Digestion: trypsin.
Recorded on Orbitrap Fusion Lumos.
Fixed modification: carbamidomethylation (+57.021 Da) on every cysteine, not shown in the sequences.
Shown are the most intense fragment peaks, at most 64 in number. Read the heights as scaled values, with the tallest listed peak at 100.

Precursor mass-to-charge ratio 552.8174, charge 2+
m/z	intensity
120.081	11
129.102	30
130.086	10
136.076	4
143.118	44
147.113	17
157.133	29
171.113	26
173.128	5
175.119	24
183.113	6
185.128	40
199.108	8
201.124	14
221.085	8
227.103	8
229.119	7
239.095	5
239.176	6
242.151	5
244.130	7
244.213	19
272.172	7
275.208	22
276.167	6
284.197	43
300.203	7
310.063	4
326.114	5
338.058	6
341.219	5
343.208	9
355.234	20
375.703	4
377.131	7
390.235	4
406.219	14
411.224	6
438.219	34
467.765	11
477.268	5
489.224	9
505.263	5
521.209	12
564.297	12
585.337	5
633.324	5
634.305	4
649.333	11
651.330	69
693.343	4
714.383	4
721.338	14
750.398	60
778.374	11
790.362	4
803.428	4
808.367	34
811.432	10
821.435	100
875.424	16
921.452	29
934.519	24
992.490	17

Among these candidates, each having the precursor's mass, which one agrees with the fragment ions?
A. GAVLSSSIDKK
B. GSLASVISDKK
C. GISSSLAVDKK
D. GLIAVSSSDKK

Option D.

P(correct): 0.99
Assignments:
m/z 821.435: y8
m/z 651.330: y6
m/z 750.398: y7
m/z 143.118: a2
m/z 284.197: b3
m/z 129.102: y1-H2O
m/z 171.113: b2
m/z 934.519: y9
m/z 275.208: y2
m/z 355.234: b4
m/z 147.113: y1
m/z 564.297: y5
m/z 467.765: y9^2
m/z 130.086: y1-NH3
m/z 377.131: internal SSSD
m/z 244.130: internal DK
m/z 411.224: y8^2
m/z 633.324: y6-H2O
m/z 477.268: y4
m/z 803.428: y8-H2O
m/z 634.305: y6-NH3
m/z 375.703: y7^2
m/z 390.235: y3
Probably co-isolated: IALSSEEQTK, charge 2, m/z 553.29; its peaks: b2 185.128, y4 505.263, y6 721.338, y7 808.367, y8 921.452, y9 992.490